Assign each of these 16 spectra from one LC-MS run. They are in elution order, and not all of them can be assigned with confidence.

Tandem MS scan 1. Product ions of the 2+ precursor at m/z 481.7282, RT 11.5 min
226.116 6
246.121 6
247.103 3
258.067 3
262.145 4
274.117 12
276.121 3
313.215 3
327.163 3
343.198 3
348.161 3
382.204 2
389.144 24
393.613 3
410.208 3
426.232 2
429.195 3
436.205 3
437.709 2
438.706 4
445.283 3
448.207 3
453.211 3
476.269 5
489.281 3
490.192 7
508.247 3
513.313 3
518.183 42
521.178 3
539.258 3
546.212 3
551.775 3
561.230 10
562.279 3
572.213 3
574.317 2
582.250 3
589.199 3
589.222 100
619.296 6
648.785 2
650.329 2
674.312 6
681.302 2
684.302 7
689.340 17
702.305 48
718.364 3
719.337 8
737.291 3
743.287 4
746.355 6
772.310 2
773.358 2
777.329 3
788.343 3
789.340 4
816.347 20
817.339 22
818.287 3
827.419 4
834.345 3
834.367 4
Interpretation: unassigned

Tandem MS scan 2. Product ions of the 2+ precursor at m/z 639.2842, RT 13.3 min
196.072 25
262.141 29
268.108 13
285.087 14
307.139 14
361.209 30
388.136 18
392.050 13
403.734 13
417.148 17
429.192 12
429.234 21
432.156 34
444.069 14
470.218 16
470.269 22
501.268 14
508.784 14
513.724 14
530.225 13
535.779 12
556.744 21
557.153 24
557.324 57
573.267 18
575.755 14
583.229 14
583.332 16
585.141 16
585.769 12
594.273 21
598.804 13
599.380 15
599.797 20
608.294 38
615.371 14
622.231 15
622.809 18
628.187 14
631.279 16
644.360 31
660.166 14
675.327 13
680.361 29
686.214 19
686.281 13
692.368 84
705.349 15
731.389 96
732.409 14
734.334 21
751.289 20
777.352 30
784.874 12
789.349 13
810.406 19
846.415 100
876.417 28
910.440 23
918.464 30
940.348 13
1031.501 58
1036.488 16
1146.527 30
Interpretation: MDNADSSPVVDK
Match probability: 99%
Not ruled out: none
Monoisotopic mass: 1276.5605 Da
Precursor mass error: -5.2 ppm
Taxon: Homo sapiens
Assignments:
262.141 y2
361.209 y3
432.156 b4
557.324 y5
644.360 y6
731.389 y7
846.415 y8
1031.501 y10
1146.527 y11

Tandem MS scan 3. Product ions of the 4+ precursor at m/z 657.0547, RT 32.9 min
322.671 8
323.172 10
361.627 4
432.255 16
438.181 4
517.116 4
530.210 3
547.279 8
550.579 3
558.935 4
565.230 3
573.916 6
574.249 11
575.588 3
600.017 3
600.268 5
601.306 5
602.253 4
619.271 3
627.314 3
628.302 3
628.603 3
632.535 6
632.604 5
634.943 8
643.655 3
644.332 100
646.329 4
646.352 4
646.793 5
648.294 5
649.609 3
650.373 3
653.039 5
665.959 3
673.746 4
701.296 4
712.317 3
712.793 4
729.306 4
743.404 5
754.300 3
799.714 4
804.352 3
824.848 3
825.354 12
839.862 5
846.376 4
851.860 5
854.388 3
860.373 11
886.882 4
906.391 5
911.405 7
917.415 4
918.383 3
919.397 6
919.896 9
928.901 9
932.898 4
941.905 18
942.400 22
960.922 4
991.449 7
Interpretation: KTHIQDNHDGTYTVAYVPDVTGR with a potassium ion in place of a proton (+37.956 Da) (unlocalised)
Match probability: 40%
Not ruled out: anything else (prob. 60%)
Assignments:
322.671 y6²⁺
432.255 y4
547.279 y5
573.916 b15³⁺
574.249 b15³⁺ iso1
627.314 y6-NH3
634.943 y17³⁺
644.332 y6
743.404 y7
824.848 b14²⁺
851.860 b15-NH3²⁺
860.373 b15²⁺
932.898 b16-H2O²⁺
941.905 b16²⁺
942.400 b16²⁺ iso1
991.449 b17²⁺

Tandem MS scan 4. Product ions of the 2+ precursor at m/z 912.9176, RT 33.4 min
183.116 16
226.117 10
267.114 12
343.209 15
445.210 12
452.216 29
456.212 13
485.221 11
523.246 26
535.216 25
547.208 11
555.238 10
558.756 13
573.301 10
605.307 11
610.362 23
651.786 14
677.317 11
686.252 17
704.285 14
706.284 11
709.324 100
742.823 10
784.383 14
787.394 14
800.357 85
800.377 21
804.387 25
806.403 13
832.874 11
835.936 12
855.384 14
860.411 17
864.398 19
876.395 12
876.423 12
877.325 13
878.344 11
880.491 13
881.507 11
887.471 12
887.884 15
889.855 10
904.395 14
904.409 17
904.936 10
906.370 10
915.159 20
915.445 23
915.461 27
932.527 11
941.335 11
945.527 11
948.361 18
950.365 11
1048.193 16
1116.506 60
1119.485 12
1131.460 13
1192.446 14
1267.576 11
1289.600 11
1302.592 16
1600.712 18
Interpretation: PQPEAWPGASC(cam)AETPAR
Match probability: 85%
Not ruled out: anything else (prob. 15%)
Monoisotopic mass: 1823.8261 Da
Precursor mass error: -3.0 ppm
Taxon: Homo sapiens
Assignments:
226.117 b2
343.209 y3
452.216 b4
523.246 b5
558.756 y11²⁺
573.301 y5
651.786 y12²⁺
709.324 b6
742.823 y14-H2O²⁺
800.357 y15²⁺
855.384 y16-H2O²⁺
864.398 y16²⁺
904.409 prec-NH3²⁺
1116.506 y11
1302.592 y12

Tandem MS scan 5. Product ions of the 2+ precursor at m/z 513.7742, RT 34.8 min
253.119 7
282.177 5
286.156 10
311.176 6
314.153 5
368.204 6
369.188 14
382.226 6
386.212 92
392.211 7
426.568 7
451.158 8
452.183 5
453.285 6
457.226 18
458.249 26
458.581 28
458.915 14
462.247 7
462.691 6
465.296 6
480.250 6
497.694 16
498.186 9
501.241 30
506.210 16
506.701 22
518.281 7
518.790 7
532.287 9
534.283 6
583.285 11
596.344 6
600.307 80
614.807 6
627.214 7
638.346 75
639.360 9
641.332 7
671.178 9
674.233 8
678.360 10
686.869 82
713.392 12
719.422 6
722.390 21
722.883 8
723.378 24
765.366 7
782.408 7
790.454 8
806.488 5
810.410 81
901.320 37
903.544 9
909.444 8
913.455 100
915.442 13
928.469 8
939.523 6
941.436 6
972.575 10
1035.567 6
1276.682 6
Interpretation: IMS(-h2o)IVDPNR
Match probability: 90%
Not ruled out: none
Monoisotopic mass: 1025.5328 Da
Precursor mass error: +1.0 ppm
Taxon: Homo sapiens
Assignments:
286.156 a3
314.153 b3
368.204 y3-H2O
369.188 y3-NH3
386.212 y3
457.226 y8²⁺
501.241 y4
583.285 y5-NH3
600.307 y5
641.332 b6
713.392 y6
782.408 y7
913.455 y8

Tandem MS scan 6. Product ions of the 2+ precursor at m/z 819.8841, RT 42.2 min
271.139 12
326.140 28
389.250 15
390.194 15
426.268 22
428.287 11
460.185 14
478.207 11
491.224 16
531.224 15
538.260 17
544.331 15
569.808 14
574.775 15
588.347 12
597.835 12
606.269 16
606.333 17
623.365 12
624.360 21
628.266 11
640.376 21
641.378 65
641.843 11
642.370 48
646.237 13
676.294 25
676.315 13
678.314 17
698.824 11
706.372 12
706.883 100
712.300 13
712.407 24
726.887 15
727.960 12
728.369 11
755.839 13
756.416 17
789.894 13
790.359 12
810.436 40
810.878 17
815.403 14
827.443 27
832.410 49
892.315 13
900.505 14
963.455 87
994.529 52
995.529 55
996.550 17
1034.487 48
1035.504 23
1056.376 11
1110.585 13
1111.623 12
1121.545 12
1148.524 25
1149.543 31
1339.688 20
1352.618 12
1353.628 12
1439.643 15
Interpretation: (cam)-AASGFNAMEDAQTLR
Match probability: 85%
Not ruled out: anything else (prob. 15%)
Monoisotopic mass: 1637.7468 Da
Precursor mass error: +4.2 ppm
Taxon: Homo sapiens
Assignments:
326.140 b4-H2O
389.250 y3
491.224 b5
574.775 y10²⁺
588.347 y5
676.315 b7
755.839 y14²⁺
810.878 prec-H2O²⁺
815.403 y7-NH3
832.410 y7
963.455 y8
1034.487 y9
1148.524 y10
1352.618 y12
1353.628 y12 iso1
1439.643 y13

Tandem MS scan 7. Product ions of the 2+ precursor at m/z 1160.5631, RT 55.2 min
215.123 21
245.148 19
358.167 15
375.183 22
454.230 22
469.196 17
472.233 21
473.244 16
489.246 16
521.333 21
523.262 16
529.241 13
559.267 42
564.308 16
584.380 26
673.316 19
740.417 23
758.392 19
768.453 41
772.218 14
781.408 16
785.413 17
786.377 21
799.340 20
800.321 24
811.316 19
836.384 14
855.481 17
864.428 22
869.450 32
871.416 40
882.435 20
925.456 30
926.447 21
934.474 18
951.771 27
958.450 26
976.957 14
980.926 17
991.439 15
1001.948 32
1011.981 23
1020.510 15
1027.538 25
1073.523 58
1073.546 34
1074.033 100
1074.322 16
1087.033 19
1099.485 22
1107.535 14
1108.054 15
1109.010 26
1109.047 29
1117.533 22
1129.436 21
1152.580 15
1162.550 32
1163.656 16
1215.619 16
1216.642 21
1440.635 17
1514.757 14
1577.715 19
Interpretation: SSPSISPNTSFTSDGSPSPLGGIK
Match probability: 90%
Not ruled out: none
Monoisotopic mass: 2319.1230 Da
Precursor mass error: -4.9 ppm
Taxon: Homo sapiens
Assignments:
454.230 b5-H2O
472.233 b5
559.267 b6
584.380 y6
768.453 y8
855.481 y9
871.416 b9
958.450 b10
1027.538 y11
1073.546 y22²⁺
1108.054 y23-H2O²⁺
1215.619 y13

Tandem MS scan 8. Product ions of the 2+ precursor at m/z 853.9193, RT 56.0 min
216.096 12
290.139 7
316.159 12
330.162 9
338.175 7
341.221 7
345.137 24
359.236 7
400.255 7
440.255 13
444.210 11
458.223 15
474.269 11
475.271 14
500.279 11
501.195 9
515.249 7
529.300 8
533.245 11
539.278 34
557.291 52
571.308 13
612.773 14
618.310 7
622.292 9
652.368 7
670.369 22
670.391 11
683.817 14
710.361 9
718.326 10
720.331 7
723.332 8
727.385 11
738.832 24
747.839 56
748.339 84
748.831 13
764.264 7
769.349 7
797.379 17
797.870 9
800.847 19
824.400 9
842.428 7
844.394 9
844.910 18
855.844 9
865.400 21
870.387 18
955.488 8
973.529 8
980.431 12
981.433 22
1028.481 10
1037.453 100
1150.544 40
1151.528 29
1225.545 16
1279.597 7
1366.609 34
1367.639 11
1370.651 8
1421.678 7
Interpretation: IVQSEIGDFDEALDR
Match probability: 99%
Not ruled out: none
Monoisotopic mass: 1705.8159 Da
Precursor mass error: +4.8 ppm
Taxon: Homo sapiens
Assignments:
216.096 internal QS
341.221 b3
444.210 internal VQSE
458.223 internal QSEI
474.269 y4
529.300 a5
539.278 b5-H2O
557.291 b5
652.368 b6-H2O
670.369 b6
683.817 y12²⁺
710.361 b7-NH3
718.326 y6
727.385 b7
738.832 y13-H2O²⁺
747.839 y13²⁺
748.339 y13²⁺ iso1
797.379 y14²⁺
824.400 b8-H2O
842.428 b8
844.910 prec-H2O²⁺
865.400 y7
980.431 y8
1037.453 y9
1150.544 y10
1279.597 y11
1366.609 y12

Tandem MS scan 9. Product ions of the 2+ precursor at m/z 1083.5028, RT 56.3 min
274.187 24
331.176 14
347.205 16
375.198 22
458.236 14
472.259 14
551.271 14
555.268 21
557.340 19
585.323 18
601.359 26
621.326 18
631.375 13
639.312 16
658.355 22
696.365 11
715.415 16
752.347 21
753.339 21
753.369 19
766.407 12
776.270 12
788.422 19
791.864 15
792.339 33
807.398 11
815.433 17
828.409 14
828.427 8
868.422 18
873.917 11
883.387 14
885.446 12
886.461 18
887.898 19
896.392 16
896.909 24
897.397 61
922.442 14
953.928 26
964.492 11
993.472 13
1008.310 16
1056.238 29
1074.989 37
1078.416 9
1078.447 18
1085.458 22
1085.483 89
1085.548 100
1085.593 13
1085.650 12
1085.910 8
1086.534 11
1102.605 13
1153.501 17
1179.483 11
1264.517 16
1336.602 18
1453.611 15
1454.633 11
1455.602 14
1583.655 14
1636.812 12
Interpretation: FINPIQN(deam)GQC(cam)ADSTMVDVR
Match probability: 98%
Not ruled out: none
Monoisotopic mass: 2164.9881 Da
Precursor mass error: +1.3 ppm
Taxon: Homo sapiens
Assignments:
274.187 y2
347.205 a3
375.198 b3
472.259 b4
639.312 internal PIQN(deam)GQ
696.365 b6-NH3
807.398 y7
828.427 b7
868.422 b8-NH3
885.446 b8
887.898 y16-NH3²⁺
896.392 y16²⁺
922.442 y8
993.472 y9
1074.989 prec-NH3²⁺
1153.501 y10
1264.517 y11-NH3
1453.611 y13

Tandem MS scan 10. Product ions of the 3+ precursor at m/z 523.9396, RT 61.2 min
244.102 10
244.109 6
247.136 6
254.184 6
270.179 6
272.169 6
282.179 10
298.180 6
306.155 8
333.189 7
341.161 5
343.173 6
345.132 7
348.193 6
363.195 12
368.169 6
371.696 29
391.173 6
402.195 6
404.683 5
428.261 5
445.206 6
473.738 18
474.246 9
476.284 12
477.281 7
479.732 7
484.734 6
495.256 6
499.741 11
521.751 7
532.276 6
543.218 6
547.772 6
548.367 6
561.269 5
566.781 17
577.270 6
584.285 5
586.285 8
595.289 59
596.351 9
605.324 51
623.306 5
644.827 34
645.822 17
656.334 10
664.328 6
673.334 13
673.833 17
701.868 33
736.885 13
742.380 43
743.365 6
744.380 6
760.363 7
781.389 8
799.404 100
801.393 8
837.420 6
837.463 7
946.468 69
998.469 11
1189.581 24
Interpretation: PALVGWFGHELSTR
Match probability: 99%
Not ruled out: none
Monoisotopic mass: 1568.8100 Da
Precursor mass error: -8.3 ppm
Taxon: Homo sapiens
Assignments:
244.109 internal GW
254.184 a3
270.179 internal LVG
282.179 b3
343.173 internal VGW
363.195 y3
371.696 y6²⁺
391.173 internal GWF
473.738 y8²⁺
474.246 b9-H2O²⁺
476.284 y4
547.772 b10²⁺
566.781 y9²⁺
586.285 y10-H2O²⁺
595.289 y10²⁺
605.324 y5
644.827 y11²⁺
736.885 y13²⁺
742.380 y6
781.389 y7-H2O
799.404 y7
946.468 y8
1189.581 y10

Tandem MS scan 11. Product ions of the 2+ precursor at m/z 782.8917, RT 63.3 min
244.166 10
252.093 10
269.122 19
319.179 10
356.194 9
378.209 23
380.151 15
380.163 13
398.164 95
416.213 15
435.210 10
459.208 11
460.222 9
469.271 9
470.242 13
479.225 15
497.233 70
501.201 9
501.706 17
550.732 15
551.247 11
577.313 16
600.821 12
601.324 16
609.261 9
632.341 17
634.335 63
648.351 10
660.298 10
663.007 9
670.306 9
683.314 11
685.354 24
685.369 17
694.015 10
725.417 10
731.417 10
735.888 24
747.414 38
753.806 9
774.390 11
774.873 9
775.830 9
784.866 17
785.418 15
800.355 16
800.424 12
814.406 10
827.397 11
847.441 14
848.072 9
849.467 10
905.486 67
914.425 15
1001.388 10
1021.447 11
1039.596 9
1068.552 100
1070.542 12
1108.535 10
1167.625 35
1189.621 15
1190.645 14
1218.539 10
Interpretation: (+26)-EGGQVYGTLGGMLTR
Match probability: 80%
Not ruled out: anything else (prob. 20%)
Assignments:
252.093 b3-H2O
380.151 b4-H2O
398.164 b4
479.225 b5-H2O
497.233 b5
577.313 y5
634.335 y6
648.351 y12²⁺
660.298 b6
747.414 y7
774.390 prec-NH3²⁺
800.355 b8-H2O
905.486 y9
914.425 b9-NH3
1068.552 y10
1167.625 y11

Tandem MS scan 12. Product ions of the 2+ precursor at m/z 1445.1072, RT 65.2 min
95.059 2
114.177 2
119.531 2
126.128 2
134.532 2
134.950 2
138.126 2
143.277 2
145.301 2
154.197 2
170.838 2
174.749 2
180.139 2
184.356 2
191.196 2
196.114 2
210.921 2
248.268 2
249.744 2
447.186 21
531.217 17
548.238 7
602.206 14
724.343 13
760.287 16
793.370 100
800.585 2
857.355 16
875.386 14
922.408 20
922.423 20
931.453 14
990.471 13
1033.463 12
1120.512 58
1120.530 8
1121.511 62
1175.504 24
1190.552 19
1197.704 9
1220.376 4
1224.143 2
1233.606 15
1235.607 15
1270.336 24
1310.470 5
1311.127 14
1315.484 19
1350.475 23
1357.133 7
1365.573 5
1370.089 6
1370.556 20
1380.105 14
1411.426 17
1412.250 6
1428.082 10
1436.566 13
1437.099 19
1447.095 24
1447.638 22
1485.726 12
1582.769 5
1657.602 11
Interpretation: IEC(cam)QDNGDGSC(cam)AVSYLPTEPGEYTIN
Match probability: 55%
Not ruled out: anything else (prob. 45%)
Assignments:
447.186 internal PGEY
531.217 b4
760.287 b6
793.370 y7
922.408 y8
1120.512 y10
1121.511 y10 iso1
1233.606 y11
1582.769 y14

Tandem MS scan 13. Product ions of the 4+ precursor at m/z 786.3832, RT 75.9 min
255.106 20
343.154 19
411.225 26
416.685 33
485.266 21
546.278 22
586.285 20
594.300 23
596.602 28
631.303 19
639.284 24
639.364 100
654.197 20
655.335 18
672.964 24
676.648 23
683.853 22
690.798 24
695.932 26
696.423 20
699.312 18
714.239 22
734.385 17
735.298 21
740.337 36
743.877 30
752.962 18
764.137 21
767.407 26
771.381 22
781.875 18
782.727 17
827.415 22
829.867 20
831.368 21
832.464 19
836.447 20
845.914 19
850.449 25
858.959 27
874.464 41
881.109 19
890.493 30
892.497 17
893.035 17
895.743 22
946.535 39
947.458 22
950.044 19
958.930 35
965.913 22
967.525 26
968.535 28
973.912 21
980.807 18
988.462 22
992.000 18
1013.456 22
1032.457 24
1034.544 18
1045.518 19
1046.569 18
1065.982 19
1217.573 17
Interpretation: unknown

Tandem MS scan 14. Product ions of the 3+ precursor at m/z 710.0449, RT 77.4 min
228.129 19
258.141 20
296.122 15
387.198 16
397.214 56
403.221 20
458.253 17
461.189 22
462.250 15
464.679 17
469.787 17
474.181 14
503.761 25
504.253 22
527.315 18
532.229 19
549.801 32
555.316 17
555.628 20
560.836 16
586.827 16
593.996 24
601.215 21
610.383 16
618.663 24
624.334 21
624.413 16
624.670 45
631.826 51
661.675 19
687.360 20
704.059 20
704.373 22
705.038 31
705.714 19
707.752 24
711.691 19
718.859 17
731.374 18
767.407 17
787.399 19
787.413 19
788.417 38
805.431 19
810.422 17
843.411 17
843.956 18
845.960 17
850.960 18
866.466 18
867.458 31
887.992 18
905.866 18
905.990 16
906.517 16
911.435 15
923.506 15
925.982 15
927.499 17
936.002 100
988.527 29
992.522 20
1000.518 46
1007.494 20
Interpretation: unidentified

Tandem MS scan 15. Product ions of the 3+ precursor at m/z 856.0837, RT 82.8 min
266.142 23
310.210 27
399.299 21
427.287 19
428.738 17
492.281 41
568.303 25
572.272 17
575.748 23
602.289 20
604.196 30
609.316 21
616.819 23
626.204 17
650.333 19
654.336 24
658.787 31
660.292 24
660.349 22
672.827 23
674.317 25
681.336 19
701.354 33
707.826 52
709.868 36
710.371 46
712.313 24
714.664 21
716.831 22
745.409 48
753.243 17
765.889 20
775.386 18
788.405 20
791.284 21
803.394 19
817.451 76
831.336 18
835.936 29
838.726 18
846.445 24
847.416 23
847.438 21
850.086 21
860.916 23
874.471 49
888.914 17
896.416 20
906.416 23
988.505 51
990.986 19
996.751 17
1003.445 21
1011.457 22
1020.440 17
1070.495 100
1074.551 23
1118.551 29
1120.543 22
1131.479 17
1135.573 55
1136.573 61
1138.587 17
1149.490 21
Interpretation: LTLVC(cam)ESAPGPITMDLTGDLEALK and a sodium ion in place of a proton (+21.982 Da), position not fixed by the fragments
Match probability: 40%
Not ruled out: anything else (prob. 60%)
Assignments:
310.210 b3-H2O
427.287 b4
710.371 y13²⁺
745.409 y7
835.936 y16²⁺
846.445 y8
850.086 prec-H2O³⁺
896.416 b8
1070.495 y20²⁺
1074.551 y10

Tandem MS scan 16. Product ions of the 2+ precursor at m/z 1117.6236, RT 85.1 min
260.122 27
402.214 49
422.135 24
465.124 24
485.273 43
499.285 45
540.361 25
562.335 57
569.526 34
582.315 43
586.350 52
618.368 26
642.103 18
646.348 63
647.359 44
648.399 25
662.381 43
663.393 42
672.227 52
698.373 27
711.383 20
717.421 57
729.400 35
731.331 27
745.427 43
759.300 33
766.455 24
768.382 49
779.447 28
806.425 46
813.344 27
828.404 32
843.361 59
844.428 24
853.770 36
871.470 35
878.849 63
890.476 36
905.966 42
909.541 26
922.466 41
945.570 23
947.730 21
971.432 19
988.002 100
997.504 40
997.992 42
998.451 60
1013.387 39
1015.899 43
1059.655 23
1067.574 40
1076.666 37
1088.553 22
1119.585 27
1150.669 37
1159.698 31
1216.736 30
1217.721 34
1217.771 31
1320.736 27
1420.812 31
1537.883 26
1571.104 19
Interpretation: NLTGLFVGSEGTLGLITATTLR
Match probability: 80%
Not ruled out: anything else (prob. 20%)
Assignments:
499.285 b5
646.348 b6
662.381 y6
745.427 b7
871.470 b9-H2O
945.570 y9
1159.698 y11
1216.736 y12

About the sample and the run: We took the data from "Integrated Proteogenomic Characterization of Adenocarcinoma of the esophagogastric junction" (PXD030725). In terms of species, the sample is from Homo sapiens. Sample conditions: material: esophagogastric junction tissue. The digestion used trypsin. Note that the instrument was autoflex.